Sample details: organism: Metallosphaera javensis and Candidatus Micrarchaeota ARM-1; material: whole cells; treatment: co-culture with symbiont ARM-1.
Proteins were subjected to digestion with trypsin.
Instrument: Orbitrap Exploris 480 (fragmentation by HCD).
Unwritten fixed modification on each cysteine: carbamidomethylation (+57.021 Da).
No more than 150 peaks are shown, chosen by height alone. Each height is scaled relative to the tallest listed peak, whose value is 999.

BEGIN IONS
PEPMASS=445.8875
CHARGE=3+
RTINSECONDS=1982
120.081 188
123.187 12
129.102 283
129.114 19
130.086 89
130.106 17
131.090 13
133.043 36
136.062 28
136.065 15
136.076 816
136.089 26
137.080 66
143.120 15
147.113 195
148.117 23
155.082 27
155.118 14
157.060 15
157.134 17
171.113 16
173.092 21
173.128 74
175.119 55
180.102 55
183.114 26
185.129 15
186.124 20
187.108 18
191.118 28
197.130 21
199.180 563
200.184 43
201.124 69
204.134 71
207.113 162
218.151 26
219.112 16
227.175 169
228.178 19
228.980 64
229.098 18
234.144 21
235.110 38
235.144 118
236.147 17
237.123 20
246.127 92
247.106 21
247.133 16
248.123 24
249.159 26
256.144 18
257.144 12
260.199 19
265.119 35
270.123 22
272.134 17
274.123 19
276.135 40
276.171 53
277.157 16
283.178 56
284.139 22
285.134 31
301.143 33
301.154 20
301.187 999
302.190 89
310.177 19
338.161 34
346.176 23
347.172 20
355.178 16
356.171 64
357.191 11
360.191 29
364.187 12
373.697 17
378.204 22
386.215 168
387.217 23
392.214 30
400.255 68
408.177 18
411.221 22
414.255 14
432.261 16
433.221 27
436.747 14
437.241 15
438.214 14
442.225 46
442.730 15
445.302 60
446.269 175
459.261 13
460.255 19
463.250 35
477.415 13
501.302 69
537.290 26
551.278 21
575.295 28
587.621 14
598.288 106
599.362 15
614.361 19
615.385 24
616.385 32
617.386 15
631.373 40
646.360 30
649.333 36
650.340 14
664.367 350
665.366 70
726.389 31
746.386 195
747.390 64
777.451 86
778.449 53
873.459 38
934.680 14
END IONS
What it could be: {"AYAFHPWATGSK": "99%"}
Modified residues: none
Chemical formula: C64H86N16O16
Matched intensity: 32%
Cleavages seen: 8 of 11
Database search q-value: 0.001
Peak identities:
120.081  imm(F)
129.102  y(1)-H2O
130.086  y(1)-NH3
130.106  y(1)-H2O M+1
131.090  y(1)-NH3 M+1
136.076  imm(Y)
137.080  imm(Y) M+1
147.113  y(1)
148.117  y(1) M+1
207.113  a(2)
234.144  y(2)
235.110  b(2)
355.178  PWA internal
356.171  AFH internal
373.697  y(7)++
392.214  y(4)
433.221  y(8)-H2O++
442.225  y(8)++
442.730  y(8)++ M+1
463.250  y(5)
551.278  y(10)++
649.333  y(6)
650.340  y(6) M+1
746.386  y(7)
747.390  y(7) M+1